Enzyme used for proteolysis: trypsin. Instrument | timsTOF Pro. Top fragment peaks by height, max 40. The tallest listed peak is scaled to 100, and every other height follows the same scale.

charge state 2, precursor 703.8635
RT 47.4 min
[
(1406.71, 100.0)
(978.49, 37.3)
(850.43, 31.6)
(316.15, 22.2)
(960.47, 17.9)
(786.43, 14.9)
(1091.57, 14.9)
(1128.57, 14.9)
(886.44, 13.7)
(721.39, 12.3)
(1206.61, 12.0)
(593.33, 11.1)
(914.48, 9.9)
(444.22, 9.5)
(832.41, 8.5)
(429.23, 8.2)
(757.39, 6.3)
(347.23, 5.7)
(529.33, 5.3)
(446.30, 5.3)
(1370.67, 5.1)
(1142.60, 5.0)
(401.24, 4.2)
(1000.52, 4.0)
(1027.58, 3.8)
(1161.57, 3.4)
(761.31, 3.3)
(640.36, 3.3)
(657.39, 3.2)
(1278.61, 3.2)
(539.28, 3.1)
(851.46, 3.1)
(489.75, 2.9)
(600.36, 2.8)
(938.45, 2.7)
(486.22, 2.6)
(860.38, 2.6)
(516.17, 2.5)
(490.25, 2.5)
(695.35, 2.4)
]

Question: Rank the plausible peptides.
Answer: {"SLDLQEQM(ox)VSIK": "high"}

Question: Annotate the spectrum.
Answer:
347.23  y3 +SIK
446.30  y4 +V
593.33  y5 +M(ox)
721.39  y6 +Q
850.43  y7 +E
978.49  y8 +Q
489.75  y8(2+)
1091.57  y9 +L
1206.61  y10 +D
316.15  b3 +SLD
429.23  b4 +L
529.33  y5-64
657.39  y6-64
786.43  y7-64
832.41  y7-18
960.47  y8-18
1027.58  y9-64
1142.60  y10-64
539.28  b5-18
401.24  a4
695.35  precursor-17(2+)
1406.71  precursor
486.22  DLQE internal